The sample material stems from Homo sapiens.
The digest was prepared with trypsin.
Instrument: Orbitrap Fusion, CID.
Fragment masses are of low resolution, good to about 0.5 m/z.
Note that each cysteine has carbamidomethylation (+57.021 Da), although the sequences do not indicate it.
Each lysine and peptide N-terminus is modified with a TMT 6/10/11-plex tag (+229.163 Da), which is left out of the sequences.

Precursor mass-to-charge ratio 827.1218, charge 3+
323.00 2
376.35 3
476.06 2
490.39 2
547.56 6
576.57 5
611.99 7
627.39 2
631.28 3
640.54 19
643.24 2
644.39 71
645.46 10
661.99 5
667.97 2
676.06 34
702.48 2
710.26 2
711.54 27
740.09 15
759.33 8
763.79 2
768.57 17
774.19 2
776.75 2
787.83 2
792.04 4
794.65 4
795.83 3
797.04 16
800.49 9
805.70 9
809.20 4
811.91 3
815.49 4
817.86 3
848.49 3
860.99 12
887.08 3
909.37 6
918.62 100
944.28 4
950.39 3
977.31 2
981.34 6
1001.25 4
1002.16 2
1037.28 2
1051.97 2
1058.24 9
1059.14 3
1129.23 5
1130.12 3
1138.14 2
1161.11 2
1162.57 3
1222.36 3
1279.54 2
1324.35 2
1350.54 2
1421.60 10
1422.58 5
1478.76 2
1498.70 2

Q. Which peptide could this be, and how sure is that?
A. KSYLSGGAGAAGGGGADPGNK (prob. 0.99)

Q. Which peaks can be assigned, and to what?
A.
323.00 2 ?
376.35 3 ?
476.06 2 ?
490.39 2 ?
547.56 6 ?
576.57 5 ?
611.99 7 ?
627.39 2 ?
631.28 3 ?
640.54 19 b9++
643.24 2 ?
644.39 71 y4
645.46 10 y4 isotope
661.99 5 ?
667.97 2 ?
676.06 34 b10++
702.48 2 ?
710.26 2 ?
711.54 27 b11++
740.09 15 b12++
759.33 8 ?
763.79 2 ?
768.57 17 b13++
774.19 2 ?
776.75 2 ?
787.83 2 ?
792.04 4 ?
794.65 4 ?
795.83 3 ?
797.04 16 b14++
800.49 9 ?
805.70 9 ?
809.20 4 a3
811.91 3 ?
815.49 4 ?
817.86 3 ?
848.49 3 ?
860.99 12 b16++
887.08 3 ?
909.37 6 b17-H2O++
918.62 100 b17++
944.28 4 y8
950.39 3 b4
977.31 2 ?
981.34 6 ?
1001.25 4 y9
1002.16 2 y9 isotope
1037.28 2 b5
1051.97 2 ?
1058.24 9 y10
1059.14 3 y10 isotope
1129.23 5 y11
1130.12 3 y11 isotope
1138.14 2 ?
1161.11 2 ?
1162.57 3 ?
1222.36 3 b8
1279.54 2 b9
1324.35 2 ?
1350.54 2 b10
1421.60 10 b11
1422.58 5 b11 isotope
1478.76 2 b12
1498.70 2 ?

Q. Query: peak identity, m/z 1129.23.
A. What appears at m/z 1129.23 is y11, namely the last 11 residues (AGGGGADPGNK), charge 1+.

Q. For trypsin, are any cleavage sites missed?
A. The missed-cleavage count is 1, with no cut after K1.

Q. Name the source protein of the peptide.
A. Transcriptional repressor protein YY1 (YY1, P25490), residues 183 to 203.

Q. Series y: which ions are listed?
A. y4, y8, y9, y10 and y11.